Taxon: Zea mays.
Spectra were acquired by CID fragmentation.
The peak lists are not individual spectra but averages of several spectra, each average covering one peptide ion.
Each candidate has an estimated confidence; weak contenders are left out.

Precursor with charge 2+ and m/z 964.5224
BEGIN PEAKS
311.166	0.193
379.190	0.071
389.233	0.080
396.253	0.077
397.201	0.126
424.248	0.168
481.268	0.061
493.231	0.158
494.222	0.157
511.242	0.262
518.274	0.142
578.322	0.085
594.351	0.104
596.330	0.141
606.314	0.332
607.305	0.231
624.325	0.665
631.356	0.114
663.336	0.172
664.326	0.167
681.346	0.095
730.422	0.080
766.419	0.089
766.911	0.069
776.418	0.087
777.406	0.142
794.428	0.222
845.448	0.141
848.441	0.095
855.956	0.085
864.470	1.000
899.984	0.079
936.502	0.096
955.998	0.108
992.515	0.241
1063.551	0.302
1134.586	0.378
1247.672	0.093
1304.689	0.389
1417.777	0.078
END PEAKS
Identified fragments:
y16 2+ 864.470
b6 624.325
y12 1304.689
y10 1134.586
b6-H2O 606.314
y9 1063.551
b5 511.242
y8 992.515
b6-NH3 607.305
b8 794.428
internal PVN 311.166
b7-H2O 663.336
internal PVNI 424.248
b7-NH3 664.326
b5-H2O 493.231
b5-NH3 494.222
b8-NH3 777.406
y4 518.274
a6 596.330
y7 845.448
b4 397.201
y5 631.356
parent-NH3 2+ 955.998
internal PVNIGL 594.351
b10 936.502
b9-NH3 848.441
b7 681.346
y11 1247.672
b8-H2O 776.418
y16-NH3 2+ 855.956
y6 730.422
y3 389.233
y17 2+ 899.984
y13 1417.777
b4-H2O 379.190
internal PVNIG 481.268
Possible identities:
  EAPVNIGLAAFDVLEEIK - confident, 99%
Explained intensity: 96%
Bond coverage: 14 of 17
Order not fixed by the main ion series: P3-V4, E16-K18